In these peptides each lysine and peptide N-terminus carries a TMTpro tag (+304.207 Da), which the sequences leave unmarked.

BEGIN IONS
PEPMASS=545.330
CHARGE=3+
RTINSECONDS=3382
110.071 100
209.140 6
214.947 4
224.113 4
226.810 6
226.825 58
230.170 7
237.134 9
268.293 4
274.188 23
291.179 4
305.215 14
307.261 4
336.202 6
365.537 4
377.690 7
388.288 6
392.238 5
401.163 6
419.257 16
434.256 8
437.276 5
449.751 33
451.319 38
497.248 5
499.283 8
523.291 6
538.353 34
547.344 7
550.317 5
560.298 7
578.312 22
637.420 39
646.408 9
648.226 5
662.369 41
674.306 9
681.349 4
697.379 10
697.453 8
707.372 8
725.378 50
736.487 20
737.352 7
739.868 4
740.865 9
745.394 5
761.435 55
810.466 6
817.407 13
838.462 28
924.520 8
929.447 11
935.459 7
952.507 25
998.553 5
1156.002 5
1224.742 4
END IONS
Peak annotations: y1 +K at 451.319; y2 +S at 538.353; y3 +V at 637.420; y4 +V at 736.487; y5 2+ +H at 437.276; b1 +E at 434.256; b2 +I at 547.344; b3 +N[+0.9840] at 662.369; b4 +V at 761.435; b5 2+ +H at 449.751; b6 2+ +V at 499.283; internal VH-CO at 209.140; internal VH at 237.134; internal VHV at 336.202; imm H at 110.071; tag ion at 305.215
Peptide: EIN[+0.9840]VHVVSK
Probability: 0.99
Could also be: none
Modified residues: deamidation on N3 | Formula: C61[13C]14H126N14[15N]4O21 | Share of listed intensity explained: 49% | Bond coverage: 8 of 8 | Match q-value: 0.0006 | Precursor neutral mass: 1632.968 Da

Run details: Proteolytic enzyme: trypsin. Acquisition was done on Orbitrap Fusion Lumos.